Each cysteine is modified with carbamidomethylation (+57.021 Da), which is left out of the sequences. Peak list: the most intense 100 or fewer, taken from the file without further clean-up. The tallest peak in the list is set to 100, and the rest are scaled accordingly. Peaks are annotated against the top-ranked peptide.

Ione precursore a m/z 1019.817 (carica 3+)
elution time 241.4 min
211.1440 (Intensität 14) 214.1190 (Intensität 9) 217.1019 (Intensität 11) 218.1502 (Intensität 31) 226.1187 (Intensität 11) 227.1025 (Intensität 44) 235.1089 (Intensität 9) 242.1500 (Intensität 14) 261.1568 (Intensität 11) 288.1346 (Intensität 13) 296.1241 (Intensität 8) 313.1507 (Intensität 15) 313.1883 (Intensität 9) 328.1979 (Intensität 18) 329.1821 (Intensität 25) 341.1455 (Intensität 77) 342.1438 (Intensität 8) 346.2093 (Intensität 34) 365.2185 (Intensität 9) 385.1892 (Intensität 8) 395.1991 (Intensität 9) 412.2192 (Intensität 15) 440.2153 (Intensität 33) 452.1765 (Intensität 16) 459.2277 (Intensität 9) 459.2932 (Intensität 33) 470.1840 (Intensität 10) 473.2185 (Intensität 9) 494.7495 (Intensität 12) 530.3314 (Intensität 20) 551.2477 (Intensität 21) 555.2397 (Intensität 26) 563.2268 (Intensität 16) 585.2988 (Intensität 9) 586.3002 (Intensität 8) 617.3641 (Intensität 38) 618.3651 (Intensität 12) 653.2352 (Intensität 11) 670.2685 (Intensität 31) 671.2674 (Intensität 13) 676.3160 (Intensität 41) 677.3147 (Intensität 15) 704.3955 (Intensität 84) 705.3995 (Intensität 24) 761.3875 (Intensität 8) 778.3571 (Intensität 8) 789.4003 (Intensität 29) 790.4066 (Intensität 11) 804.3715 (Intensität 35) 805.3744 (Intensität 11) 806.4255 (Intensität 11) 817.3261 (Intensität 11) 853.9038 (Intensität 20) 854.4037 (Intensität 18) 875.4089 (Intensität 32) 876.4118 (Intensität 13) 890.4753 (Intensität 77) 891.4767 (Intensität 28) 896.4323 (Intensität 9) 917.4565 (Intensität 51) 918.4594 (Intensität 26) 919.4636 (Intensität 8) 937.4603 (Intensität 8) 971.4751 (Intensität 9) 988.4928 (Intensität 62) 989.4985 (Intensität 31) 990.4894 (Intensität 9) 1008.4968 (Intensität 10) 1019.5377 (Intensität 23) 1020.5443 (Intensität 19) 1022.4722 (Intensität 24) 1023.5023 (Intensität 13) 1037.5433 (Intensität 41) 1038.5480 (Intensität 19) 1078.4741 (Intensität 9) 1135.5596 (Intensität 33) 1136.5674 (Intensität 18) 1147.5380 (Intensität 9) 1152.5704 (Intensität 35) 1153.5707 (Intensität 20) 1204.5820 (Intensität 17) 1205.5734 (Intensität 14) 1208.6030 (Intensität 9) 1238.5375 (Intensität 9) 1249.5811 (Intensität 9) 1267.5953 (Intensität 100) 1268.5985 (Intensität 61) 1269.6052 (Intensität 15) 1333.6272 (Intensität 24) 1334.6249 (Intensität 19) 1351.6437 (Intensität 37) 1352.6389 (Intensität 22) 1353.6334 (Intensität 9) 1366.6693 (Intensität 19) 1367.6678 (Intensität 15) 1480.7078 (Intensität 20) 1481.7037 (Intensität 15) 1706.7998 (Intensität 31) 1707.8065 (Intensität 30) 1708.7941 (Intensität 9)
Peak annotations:
y2 +AK	218.1502
y3 +Q	346.2093
y4 +L	459.2932
y5 +A	530.3314
y6 +S	617.3641
y7 +S	704.3955
y8 +W	890.4753
y9 +F	1037.5433
y10 +D	1152.5704
y11 +D	1267.5953
y12 +V	1366.6693
y13 +N	1480.7078
y15 +PE	1706.7998
y15++	853.9038
b2 +IP	211.1440
b6	676.3160
b7 +L	789.4003
b8 +Q	917.4565
b9 +A	988.4928
b10 +F	1135.5596
b12 +SE	1351.6437
y3-H2O	328.1979
y3-NH3	329.1821
y11-H2O	1249.5811
b9-NH3	971.4751
b11-H2O	1204.5820
b12-H2O	1333.6272
NV internal	214.1190
EP internal	227.1025
FS internal	235.1089
LQ internal	242.1500
LQA internal	313.1883
PEN internal	341.1455
PENV internal	440.2153
ACLQ internal	473.2185
PENVD internal	555.2397
PFSAC internal	563.2268
PENVDD internal	670.2685
y6 13C	618.3651
PENVDD internal 13C	671.2674
b6 13C	677.3147
y7 13C	705.3995
b7 13C	790.4066
y15++ 13C	854.4037
y8 13C	891.4767
b8 13C	918.4594
b8 13C2	919.4636
b9 13C	989.4985
y9 13C	1038.5480
b10 13C	1136.5674
y10 13C	1153.5707
y11 13C	1268.5985
y11 13C2	1269.6052
b12-H2O 13C	1334.6249
b12 13C	1352.6389
b12 13C2	1353.6334
y12 13C	1367.6678
y13 13C	1481.7037
y15 13C	1707.8065
Top hit: IPFSACLQAFSEPENVDDFWSSALQAK
Chance of being right: 99%
Formula: C138H201N33O44S
Intensity explained: 76%
Backbone bonds with an ion: 19 of 26
From protein: Ubiquitin carboxyl-terminal hydrolase 13 (USP13, Q92995)
Residues: 539-565
Species: Homo sapiens
Order not fixed by the main ion series: I1-P2, F3-C6, S11-E12, P13-E14, A26-K27

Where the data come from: The sample was prepared from Homo sapiens. The sample: material: cell line; strain: HEYA8. The protein sample was treated with trypsin for digestion. Fragmentation was done with HCD.